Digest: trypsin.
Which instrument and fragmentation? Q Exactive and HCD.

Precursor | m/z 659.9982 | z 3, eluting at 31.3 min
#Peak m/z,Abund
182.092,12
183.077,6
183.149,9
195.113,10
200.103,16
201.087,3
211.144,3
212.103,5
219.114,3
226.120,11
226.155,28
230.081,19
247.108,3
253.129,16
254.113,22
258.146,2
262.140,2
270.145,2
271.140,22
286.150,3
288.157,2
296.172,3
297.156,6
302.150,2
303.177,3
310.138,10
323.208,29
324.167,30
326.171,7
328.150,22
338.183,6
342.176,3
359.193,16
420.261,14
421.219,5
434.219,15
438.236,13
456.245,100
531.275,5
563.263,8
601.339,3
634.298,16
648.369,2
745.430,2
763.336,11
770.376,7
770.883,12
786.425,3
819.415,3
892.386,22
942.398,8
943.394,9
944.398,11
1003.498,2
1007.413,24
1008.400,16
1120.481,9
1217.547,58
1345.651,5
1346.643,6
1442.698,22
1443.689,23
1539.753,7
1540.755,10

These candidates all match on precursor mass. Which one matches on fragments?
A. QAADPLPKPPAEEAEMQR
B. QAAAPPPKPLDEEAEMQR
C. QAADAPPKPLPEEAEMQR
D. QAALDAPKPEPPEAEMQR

Which one? B, QAAAPPPKPLDEEAEMQR.

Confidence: 0.99
Peak annotations: b2-H2O at 182.09, b2-NH3 at 183.08, int(PL-CO) at 183.15, int(PP) at 195.11, b2 at 200.10, int(EA) at 201.09, int(PL) at 211.14, int(PK) at 226.16, b3-H2O at 253.13, b3-NH3 at 254.11, b3 at 271.14, y2-NH3 at 286.15, y2 at 303.18, int(PPK) at 323.21, b4-H2O at 324.17, int(PLD) at 326.17, b4 at 342.18, int(PPPK) at 420.26, b5-H2O at 421.22, y3 at 434.22, y4 at 563.26, y5 at 634.30, int(PPKPLD) at 648.37, y6 at 763.34, y13^2 at 770.38, y13^2 13C at 770.88, y7 at 892.39, y8 at 1007.41, y9 at 1120.48, y10 at 1217.55, y11 at 1345.65, y12 at 1442.70, y12 13C at 1443.69, y13 at 1539.75, y13 13C at 1540.76